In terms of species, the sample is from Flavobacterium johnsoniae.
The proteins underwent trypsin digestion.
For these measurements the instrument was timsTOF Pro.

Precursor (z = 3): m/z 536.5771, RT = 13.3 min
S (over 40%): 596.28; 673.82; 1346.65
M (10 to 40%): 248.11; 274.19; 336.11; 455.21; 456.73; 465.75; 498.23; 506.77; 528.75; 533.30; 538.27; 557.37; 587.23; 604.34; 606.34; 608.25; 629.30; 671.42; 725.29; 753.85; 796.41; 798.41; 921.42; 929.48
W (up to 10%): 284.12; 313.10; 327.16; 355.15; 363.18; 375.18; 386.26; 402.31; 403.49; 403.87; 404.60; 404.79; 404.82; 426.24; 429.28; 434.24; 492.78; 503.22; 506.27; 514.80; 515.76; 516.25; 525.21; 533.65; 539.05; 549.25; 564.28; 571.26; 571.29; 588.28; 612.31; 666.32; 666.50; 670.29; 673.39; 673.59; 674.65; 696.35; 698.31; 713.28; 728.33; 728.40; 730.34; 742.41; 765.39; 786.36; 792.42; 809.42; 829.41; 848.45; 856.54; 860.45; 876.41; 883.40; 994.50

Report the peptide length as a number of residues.
The peptide is 15 residues long.

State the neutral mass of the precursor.
Using (m/z − 1.00728) × 3, the mass is 1606.709 Da.

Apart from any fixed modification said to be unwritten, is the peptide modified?
Yes. What should be reported: carbamidomethylation on C2 and carbamidomethylation on C5.

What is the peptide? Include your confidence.
TC(cam)GVC(cam)TSTHATASVR 99%

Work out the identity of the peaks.
274.19: y2
533.30: y5
604.34: y6
929.48: y9
515.76: y10++
1346.65: y13
673.82: y13++
753.85: y14++
456.73: y9-NH3++
506.77: y10-H2O++

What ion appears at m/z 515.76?
That's y10++ at m/z 515.76, in other words the last 10 residues (TSTHATASVR), charge 2+.

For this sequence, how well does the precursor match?
The m/z calculates to 536.5803, so the error is -6.0 ppm.

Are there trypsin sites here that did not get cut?
No, none.

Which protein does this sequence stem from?
Nickel-dependent hydrogenase, large subunit (Fjoh_3907, A5FD05), residues 60 to 74.